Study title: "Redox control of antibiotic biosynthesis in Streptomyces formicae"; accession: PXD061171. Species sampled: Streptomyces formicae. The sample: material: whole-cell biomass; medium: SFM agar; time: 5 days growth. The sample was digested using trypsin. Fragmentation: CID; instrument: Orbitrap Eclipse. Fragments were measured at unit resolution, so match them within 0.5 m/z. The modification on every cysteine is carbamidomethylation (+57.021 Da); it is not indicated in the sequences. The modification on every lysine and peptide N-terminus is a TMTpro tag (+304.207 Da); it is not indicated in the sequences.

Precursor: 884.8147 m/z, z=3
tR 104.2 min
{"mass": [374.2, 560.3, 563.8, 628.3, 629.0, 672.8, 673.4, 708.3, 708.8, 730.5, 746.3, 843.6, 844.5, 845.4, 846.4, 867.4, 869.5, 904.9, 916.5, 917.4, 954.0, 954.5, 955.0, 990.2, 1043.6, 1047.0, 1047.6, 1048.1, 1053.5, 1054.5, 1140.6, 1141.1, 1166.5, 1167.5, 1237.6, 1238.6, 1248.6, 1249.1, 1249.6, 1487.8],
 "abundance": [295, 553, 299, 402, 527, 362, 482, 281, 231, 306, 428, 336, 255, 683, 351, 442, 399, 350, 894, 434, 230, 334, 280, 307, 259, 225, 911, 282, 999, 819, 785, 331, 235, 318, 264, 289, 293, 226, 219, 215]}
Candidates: {"QILALAETEAAALHAVADADAQR": "almost certain"}
Formula: C108[13C]7H191N31[15N]2O38; Intensity explained: 59%; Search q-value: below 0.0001; Source protein: Putative cellulose-binding protein (KY5_3317c, A0A291QA34); Taxon: Streptomyces formicae; Order not shown by the fragments: Q1-A4, A6-E7, T8-A11, A17-D18, A19-D20, A21-R23
Assignments: 374.2 (y3), 560.3 (y5), 746.3 (y7), 845.4 (y8), 916.5 (y9), 1053.5 (y10), 1166.5 (y11), 1237.6 (y12), 730.5 (b4), 843.6 (b5), 1043.6 (b7), 708.3 (b11^2), 869.5 (b14^2), 954.5 (b16^2), 1047.6 (b18^2), 1140.6 (b20^2), 846.4 (y8 isotope), 917.4 (y9 isotope), 1054.5 (y10 isotope)